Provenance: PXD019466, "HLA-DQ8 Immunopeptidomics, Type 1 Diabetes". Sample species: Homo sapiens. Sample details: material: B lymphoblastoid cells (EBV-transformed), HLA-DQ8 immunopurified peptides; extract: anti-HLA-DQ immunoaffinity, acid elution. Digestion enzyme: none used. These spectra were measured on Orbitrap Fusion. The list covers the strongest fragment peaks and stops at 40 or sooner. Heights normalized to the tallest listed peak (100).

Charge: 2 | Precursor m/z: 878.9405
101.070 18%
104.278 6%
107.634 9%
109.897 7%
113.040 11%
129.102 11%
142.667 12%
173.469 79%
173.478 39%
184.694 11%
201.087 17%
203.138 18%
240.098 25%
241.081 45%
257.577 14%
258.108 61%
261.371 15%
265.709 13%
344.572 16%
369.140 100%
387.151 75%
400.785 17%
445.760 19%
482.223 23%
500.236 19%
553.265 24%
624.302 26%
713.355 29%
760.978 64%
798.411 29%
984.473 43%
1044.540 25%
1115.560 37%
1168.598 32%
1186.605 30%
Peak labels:
ion	m/z
b3-H2O	369.140
b3	387.151
internal EQ	258.108
b2-H2O	241.081
y10	1115.560
b11	1168.598
y11	1186.605
b7	713.355
b6-H2O	624.302
y9	1044.540
internal EQ-H2O	240.098
b5-H2O	553.265
b4-H2O	482.223
b4	500.236
imm Q	101.070
y2	203.138
Hits:
* EEQLAAAKAQQEQELA, 90%
Formula: C73H121N21O29 | Cleavages seen: 7 of 15 | Measured neutral mass: 1755.866 Da | Order not shown by the fragments: E1-Q3, K8-Q11, E12-E14, L15-A16